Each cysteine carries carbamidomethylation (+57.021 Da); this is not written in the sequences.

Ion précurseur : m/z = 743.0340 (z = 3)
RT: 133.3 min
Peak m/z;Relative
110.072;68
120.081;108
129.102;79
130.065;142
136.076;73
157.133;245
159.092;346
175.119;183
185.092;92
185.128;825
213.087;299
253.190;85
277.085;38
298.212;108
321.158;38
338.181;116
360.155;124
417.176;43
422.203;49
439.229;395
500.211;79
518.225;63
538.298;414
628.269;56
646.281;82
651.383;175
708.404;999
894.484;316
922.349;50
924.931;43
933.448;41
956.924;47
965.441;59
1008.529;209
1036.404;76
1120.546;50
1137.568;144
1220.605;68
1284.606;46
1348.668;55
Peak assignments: {"175.119": "y1+", "338.181": "y2+", "439.229": "y3+", "538.298": "y4+", "651.383": "y5+", "708.404": "y6+", "894.484": "y7+", "1008.529": "y8+", "1137.568": "y9+", "1284.606": "y10+", "965.441": "y17++", "185.128": "b2+", "298.212": "b3+", "321.158": "y2-NH3+", "422.203": "y3-NH3+", "1120.546": "y9-NH3+", "1220.605": "y10-CH4SO+", "1348.668": "y12-CH4SO+", "933.448": "y17-CH4SO++", "956.924": "y17-NH3++", "157.133": "a2+", "185.092": "int PD-CO", "213.087": "int PD", "277.085": "int M(ox)E", "360.155": "int PDF", "417.176": "int PDFG", "518.225": "int PDFGT", "120.081": "F immonium", "136.076": "Y immonium", "159.092": "W immonium"}
Interpretation: IAIPDFGTGAM(ox)ENWGLVTYR
ID confidence: near certain
Formula: C101H151N25O30S
Precursor error: +1.0 ppm
Matched intensity: 88%
Bonds covered: 12 of 19
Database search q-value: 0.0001
Protein match: Glutamyl aminopeptidase (Enpep, P16406)
Location: 341-360

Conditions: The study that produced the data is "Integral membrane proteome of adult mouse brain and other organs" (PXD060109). Origin (species): Mus musculus. Recorded for this sample: genotype: wild type; material: intestine; extract: integral membrane fraction (carbonate-extracted); time: adult. The protein sample was treated with trypsin for digestion.